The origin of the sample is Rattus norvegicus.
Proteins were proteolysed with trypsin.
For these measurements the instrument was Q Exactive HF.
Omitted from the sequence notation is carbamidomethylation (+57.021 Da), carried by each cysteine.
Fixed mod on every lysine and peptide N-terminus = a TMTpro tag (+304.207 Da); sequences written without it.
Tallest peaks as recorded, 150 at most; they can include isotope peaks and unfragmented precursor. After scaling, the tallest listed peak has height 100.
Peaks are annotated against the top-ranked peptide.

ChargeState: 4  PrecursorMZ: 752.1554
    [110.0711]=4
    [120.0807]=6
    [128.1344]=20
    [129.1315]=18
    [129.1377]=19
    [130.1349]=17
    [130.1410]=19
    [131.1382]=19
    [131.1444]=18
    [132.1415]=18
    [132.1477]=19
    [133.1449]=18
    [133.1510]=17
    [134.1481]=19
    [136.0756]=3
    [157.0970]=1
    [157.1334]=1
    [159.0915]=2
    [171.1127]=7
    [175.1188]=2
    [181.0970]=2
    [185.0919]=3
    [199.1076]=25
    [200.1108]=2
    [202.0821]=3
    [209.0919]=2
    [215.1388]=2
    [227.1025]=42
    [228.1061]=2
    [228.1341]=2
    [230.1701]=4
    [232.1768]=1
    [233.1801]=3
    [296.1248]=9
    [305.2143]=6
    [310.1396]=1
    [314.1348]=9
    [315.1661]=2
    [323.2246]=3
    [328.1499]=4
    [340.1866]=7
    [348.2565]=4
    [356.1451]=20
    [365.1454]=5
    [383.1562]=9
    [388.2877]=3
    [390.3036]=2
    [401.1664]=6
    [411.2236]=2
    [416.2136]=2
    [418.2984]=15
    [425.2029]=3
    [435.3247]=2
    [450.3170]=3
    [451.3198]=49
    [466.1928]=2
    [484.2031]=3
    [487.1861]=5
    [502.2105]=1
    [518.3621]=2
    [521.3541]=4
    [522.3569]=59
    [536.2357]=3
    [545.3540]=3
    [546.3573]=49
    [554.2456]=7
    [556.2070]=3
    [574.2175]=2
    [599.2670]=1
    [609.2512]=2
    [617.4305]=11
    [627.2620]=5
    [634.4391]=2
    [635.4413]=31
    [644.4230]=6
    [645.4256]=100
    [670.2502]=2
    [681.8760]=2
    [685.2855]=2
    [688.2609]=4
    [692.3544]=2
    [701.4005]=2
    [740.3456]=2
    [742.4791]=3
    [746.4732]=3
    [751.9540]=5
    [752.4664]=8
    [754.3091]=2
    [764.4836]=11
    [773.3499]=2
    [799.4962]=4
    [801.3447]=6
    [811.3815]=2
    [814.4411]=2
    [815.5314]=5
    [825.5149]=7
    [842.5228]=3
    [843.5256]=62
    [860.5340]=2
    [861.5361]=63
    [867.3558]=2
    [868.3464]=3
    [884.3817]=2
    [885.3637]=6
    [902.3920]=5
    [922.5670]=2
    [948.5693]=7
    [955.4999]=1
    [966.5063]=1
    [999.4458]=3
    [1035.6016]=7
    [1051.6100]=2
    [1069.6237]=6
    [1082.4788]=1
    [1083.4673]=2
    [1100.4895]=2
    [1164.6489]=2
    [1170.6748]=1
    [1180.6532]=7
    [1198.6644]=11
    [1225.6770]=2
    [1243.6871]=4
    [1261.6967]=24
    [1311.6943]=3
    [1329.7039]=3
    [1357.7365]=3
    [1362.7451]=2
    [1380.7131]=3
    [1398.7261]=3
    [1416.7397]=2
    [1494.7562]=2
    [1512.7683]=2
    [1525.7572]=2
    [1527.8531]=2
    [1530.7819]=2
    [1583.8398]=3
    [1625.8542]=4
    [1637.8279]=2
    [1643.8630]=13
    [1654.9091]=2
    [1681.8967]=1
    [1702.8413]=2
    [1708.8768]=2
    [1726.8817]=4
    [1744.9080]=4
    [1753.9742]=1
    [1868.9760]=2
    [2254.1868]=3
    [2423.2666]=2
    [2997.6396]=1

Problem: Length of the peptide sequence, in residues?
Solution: The peptide has 22 residues.

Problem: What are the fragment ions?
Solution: {"451.3198": "y1+ +K", "522.3569": "y2+ +A", "635.4413": "y3+ +L", "764.4836": "y4+ +E", "861.5361": "y5+ +P", "948.5693": "y6+ +S", "1035.6016": "y7+ +S", "1164.6489": "y8+ +E", "1261.6967": "y9+ +P", "1362.7451": "y10+ +T", "681.8760": "y10++", "418.2984": "b1+ +L", "546.3573": "b2+ +Q", "645.4256": "b3+ +V", "742.4791": "b4+ +P", "843.5256": "b5+ +T", "1069.6237": "b7+ +PE", "1198.6644": "b8+ +E", "1329.7039": "b9+ +M", "1416.7397": "b10+ +S", "1530.7819": "b11+ +N", "1643.8630": "b12+ +L", "1744.9080": "b13+ +T", "746.4732": "y4-H2O+", "1243.6871": "y9-H2O+", "825.5149": "b5-H2O+", "922.5670": "b6-H2O+", "1051.6100": "b7-H2O+", "1180.6532": "b8-H2O+", "1311.6943": "b9-H2O+", "1398.7261": "b10-H2O+", "1512.7683": "b11-H2O+", "1625.8542": "b12-H2O+", "390.3036": "a1+", "518.3621": "a2+", "617.4305": "a3+", "815.5314": "a5+", "1170.6748": "a8+", "157.0970": "int SP-CO", "171.1127": "int PT-CO", "181.0970": "int PT-H2O", "185.0919": "int SP", "199.1076": "int PT", "202.0821": "int SN", "209.0919": "int PE-H2O", "215.1388": "int LT", "227.1025": "int PE", "228.1341": "int QV", "296.1248": "int PES-H2O", "310.1396": "int TPE-H2O", "314.1348": "int PES", "315.1661": "int SNL", "328.1499": "int TPE", "340.1866": "int PEL", "356.1451": "int PEE", "401.1664": "int PESS", "411.2236": "int PELA", "416.2136": "int SNLT", "425.2029": "int PTPE", "487.1861": "int PEEM", "554.2456": "int PTPEE", "574.2175": "int PEEMS", "627.2620": "int PESSPE", "685.2855": "int PTPEEM", "688.2609": "int PEEMSN", "305.2143": "whole tag", "128.1344": "tag reporter", "129.1315": "tag reporter", "129.1377": "tag reporter", "130.1349": "tag reporter", "130.1410": "tag reporter", "131.1382": "tag reporter", "131.1444": "tag reporter", "132.1415": "tag reporter", "132.1477": "tag reporter", "133.1449": "tag reporter", "133.1510": "tag reporter", "134.1481": "tag reporter", "200.1108": "int PT 13C", "228.1061": "int PE 13C"}

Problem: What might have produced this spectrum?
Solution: LQVPTPEEMSNLTPESSPELAK
Estimated confidence: near certain

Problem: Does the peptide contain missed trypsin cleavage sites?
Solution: The peptide contains none.

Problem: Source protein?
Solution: BR serine/threonine kinase 2 (Brsk2, A0A8I6ABA6), residues 620 to 641.